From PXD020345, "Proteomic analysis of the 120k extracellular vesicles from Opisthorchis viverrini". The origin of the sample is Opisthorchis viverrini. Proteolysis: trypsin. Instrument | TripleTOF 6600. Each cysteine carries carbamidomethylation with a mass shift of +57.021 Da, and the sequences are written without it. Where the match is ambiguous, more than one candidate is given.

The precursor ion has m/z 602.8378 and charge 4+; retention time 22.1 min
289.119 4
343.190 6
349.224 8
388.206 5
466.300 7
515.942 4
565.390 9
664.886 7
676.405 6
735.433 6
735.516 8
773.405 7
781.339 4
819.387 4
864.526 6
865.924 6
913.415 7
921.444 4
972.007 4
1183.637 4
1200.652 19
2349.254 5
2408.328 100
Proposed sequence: RPVIVLGETDKPIYRPGENVR
Probability: 90%
Close rivals: n/a
Calculated monoisotopic mass: 2407.3336 Da
Bond coverage: 7 of 20
Neutral mass: 2407.322 Da
Peaks accounted for: {"466.300": "b4", "565.390": "b5", "664.886": "y11 2+", "735.516": "b7", "864.526": "b8", "865.924": "y15 2+", "972.007": "y17 2+", "1183.637": "y10-NH3", "1200.652": "y10", "2408.328": "prec"}